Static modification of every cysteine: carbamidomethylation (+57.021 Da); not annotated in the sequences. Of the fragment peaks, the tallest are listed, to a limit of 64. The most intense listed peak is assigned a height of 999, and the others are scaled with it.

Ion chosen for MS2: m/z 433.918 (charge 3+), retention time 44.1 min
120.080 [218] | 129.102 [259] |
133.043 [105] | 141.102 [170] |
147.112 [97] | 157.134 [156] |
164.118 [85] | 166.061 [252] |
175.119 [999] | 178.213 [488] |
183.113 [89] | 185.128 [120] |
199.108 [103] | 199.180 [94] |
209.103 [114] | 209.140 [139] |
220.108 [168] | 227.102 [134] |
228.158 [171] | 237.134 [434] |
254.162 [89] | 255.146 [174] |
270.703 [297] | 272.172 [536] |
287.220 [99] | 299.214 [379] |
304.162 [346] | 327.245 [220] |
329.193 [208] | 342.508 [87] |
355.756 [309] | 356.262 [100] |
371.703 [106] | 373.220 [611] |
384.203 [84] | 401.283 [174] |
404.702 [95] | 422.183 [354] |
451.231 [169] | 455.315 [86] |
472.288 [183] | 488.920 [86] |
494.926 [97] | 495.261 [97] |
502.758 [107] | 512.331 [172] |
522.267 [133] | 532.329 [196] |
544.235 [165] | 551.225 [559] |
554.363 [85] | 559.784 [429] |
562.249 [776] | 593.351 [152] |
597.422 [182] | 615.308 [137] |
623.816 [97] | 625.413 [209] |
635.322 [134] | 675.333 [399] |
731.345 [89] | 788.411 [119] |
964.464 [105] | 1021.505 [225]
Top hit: RLK(+114.04)LLEEER [0.99]
Chemical formula: C55H98N18O18
Taxon: Homo sapiens
Stretches of unproven order: R1-K3
Marked peaks:
120.080 [218] [?] | 129.102 [259] [?] |
133.043 [105] [?] | 141.102 [170] [?] |
147.112 [97] [?] | 157.134 [156] [?] |
164.118 [85] [?] | 166.061 [252] [?] |
175.119 [999] [y1] | 178.213 [488] [?] |
183.113 [89] [?] | 185.128 [120] [?] |
199.108 [103] [?] | 199.180 [94] [?] |
209.103 [114] [?] | 209.140 [139] [?] |
220.108 [168] [?] | 227.102 [134] [?] |
228.158 [171] [?] | 237.134 [434] [?] |
254.162 [89] [?] | 255.146 [174] [?] |
270.703 [297] [?] | 272.172 [536] [?] |
287.220 [99] [?] | 299.214 [379] [?] |
304.162 [346] [y2] | 327.245 [220] [?] |
329.193 [208] [?] | 342.508 [87] [?] |
355.756 [309] [?] | 356.262 [100] [?] |
371.703 [106] [?] | 373.220 [611] [?] |
384.203 [84] [?] | 401.283 [174] [?] |
404.702 [95] [?] | 422.183 [354] [?] |
451.231 [169] [?] | 455.315 [86] [?] |
472.288 [183] [?] | 488.920 [86] [?] |
494.926 [97] [?] | 495.261 [97] [?] |
502.758 [107] [?] | 512.331 [172] [b3] |
522.267 [133] [?] | 532.329 [196] [?] |
544.235 [165] [y4-H2O] | 551.225 [559] [?] |
554.363 [85] [?] | 559.784 [429] [?] |
562.249 [776] [y4] | 593.351 [152] [?] |
597.422 [182] [a4] | 615.308 [137] [?] |
623.816 [97] [?] | 625.413 [209] [b4] |
635.322 [134] [?] | 675.333 [399] [y5] |
731.345 [89] [?] | 788.411 [119] [y6] |
964.464 [105] [?] | 1021.505 [225] [?]

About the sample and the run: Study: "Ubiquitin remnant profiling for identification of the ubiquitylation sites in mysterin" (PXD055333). Species of origin: Homo sapiens. Recorded for this sample: strain: HEK293T; material: cells; genotype: mysterin RING finger mutant (H4014N) overexpression; extract: K-ε-GG ubiquitin remnant peptide enrichment. The peptides come from proteins digested with trypsin. Measured on Orbitrap Fusion Lumos (HCD).